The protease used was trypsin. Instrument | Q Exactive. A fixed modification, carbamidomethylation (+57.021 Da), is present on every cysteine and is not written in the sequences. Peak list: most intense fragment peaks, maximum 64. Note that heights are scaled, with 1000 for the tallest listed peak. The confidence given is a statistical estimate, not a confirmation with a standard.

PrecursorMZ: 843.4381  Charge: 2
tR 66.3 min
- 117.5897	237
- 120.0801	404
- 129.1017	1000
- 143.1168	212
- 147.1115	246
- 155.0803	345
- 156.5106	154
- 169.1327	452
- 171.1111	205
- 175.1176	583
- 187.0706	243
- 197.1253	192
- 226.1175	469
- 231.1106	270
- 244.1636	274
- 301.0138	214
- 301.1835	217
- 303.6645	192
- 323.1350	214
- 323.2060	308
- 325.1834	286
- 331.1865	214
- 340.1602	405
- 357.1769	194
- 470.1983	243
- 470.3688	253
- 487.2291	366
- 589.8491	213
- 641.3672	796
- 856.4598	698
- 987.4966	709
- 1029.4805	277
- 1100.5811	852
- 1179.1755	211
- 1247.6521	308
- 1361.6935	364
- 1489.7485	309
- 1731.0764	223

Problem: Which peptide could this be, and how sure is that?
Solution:
* VPGANFLMSQPIQQR, probability 99%

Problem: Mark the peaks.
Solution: [(1100.5811, "y9"), (641.3672, "y5"), (987.4966, "y8"), (856.4598, "y7"), (175.1176, "y1"), (226.1175, "internal QP"), (169.1327, "a2"), (340.1602, "internal PGAN"), (120.0801, "Imm-F"), (487.2291, "internal PGANF"), (1361.6935, "y11"), (155.0803, "internal PG"), (1489.7485, "y13"), (1247.6521, "y10"), (325.1834, "b4"), (197.1253, "b2")]

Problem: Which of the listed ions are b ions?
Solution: b2 and b4.

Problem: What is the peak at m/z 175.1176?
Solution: m/z: 175.1176 | Ion: y1 | Description: the last residue (R), charge 1+